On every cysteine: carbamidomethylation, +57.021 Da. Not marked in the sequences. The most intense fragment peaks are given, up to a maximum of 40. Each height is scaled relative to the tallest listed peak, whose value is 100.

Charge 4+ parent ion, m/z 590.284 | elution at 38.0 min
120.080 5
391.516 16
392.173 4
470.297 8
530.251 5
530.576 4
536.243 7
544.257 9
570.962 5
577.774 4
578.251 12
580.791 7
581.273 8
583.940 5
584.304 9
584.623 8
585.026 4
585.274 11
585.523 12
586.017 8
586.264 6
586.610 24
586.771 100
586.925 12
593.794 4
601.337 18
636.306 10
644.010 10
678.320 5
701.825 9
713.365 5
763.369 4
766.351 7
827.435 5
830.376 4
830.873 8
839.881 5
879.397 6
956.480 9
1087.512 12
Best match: KELVMPEEMVPLGDSNSHSMK (confidence 0.90)
Modified residues: none | Theoretical neutral mass: 2357.1065 Da | Share of listed intensity explained: 71% | Neutral mass: 2357.107 Da | Order not fixed by the main ion series: K1-V4, P11-K21
Matched peaks:
586.771,y(11)^2
391.516,y(11)^3
636.306,y(12)^2
701.825,y(13)^2
766.351,y(14)^2
830.873,y(15)^2
879.397,y(16)^2
586.610,y(16)^3
470.297,b(4)
601.337,b(5)
827.435,b(7)
956.480,b(8)
1087.512,b(9)
544.257,b(9)^2
593.794,b(10)^2
577.774,y(11)-H2O^2
578.251,y(11)-NH3^2
584.304,b(5)-NH3
585.274,b(10)-NH3^2
586.017,p-NH3^4
586.264,p-NH3^4 iso1

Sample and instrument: Recorded for this sample: run type: standard. Dissociation method: HCD. Sample: chemically synthesised peptides.